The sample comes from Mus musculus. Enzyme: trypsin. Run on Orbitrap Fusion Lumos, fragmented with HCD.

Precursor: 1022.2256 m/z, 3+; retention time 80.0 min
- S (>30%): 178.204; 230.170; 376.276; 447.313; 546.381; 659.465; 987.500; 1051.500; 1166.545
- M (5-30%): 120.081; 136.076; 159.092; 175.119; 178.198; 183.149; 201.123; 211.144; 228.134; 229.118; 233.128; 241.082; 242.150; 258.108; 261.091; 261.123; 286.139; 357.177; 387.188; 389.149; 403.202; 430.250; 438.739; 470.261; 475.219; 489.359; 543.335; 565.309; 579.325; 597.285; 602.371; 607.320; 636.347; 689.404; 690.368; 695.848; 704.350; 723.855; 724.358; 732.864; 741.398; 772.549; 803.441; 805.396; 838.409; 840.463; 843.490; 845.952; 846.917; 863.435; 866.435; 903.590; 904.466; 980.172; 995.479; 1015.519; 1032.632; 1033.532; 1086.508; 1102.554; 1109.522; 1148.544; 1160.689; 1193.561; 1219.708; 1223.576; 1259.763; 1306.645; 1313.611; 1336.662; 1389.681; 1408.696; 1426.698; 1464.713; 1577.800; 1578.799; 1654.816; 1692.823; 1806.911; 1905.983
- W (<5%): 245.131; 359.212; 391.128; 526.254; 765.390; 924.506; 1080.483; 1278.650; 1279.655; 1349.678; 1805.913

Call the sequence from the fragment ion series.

The neutral mass is 3063.655 Da for the 3+ precursor at m/z 1022.2256.

Start at 19.018 (water plus a proton) and follow the y series from the C-terminus:
y1 376.276: +357.258 = K(+229.16)
y2 447.313: +71.037 = A
y3 546.381: +99.068 = V
y4 659.465: +113.084 = L/I
y5 772.549: +113.084 = L/I
y6 903.590: +131.041 = M
y7 1032.632: +129.042 = E
y8 1160.689: +128.057 = Q
y9 1259.763: +99.074 = V
From the last y ion up to MH+: 1804.90 = an unassigned stretch

b-ion ladder, read starting at the N-terminus, from a single proton (1.007):
b2 242.150: +241.143 = a gap consistent with L/I + Q
b4 470.261: +228.111 = a gap consistent with D + L/I, or E + V, or M + P
b5 607.320: +137.059 = H
b7 803.441: +196.121 = a gap consistent with P + V
b9 1033.532: +230.091 = a gap consistent with E + T, or M + V
b10 1193.561: +160.029 = C(+57.02)
b11 1306.645: +113.084 = L/I
b13 1464.713: +158.068 = a gap consistent with A + S, or G + T
b14 1577.800: +113.087 = L/I
b15 1692.823: +115.023 = D
b16 1805.913: +113.090 = L/I

Sequence with mass gaps: (241.143 Da)(228.111 Da)H(196.121 Da)(230.091 Da)C[Carbamidomethyl]L(158.068 Da)LDLVQEMLLVAK[TMT6plex]. Any L could be I.

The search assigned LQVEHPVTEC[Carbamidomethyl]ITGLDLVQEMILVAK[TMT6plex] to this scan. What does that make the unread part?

241.143 Da is LQ, whose residues add up to 241.143.
228.111 Da is VE, whose residues add up to 228.111.
196.121 Da is PV, whose residues add up to 196.121.
230.091 Da is TE, whose residues add up to 230.090.
158.068 Da is TG, whose residues add up to 158.069.
Calculated mass 3063.655 Da; observed 3063.655 Da.

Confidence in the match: very high, 99%
Assigned peaks: 376.28 = y1 +K[TMT6plex], 447.31 = y2 +A, 546.38 = y3 +V, 659.47 = y4 +L, 772.55 = y5 +I, 903.59 = y6 +M, 1032.63 = y7 +E, 1160.69 = y8 +Q, 1259.76 = y9 +V, 242.15 = b2 +LQ, 470.26 = b4 +VE, 607.32 = b5 +H, 803.44 = b7 +PV, 1033.53 = b9 +TE, 1193.56 = b10 +C[Carbamidomethyl], 597.29 = b10^2, 1306.65 = b11 +I, 704.35 = b12^2 +T, 1464.71 = b13 +G, 732.86 = b13^2, 1577.80 = b14 +L, 1692.82 = b15 +D, 846.92 = b15^2, 1805.91 = b16 +L, 1015.52 = b9-H2O, 1389.68 = b12-H2O, 723.86 = b13-H2O^2, 838.41 = b15-NH3^2, 579.33 = a5, 1278.65 = a11, 201.12 = int(VT), 228.13 = int(QV), 229.12 = int(VE), 245.13 = int(MI), 258.11 = int(QE), 261.09 = int(EM), 286.14 = int(GLD), 357.18 = int(QVE), 387.19 = int(TGLD), 389.15 = int(QEM), 391.13 = int(TEC[Carbamidomethyl]), 230.17 = cleaved tag, 724.36 = b13-H2O^2+i, 1279.66 = a11+i, 1578.80 = b14+i, 1806.91 = b16+i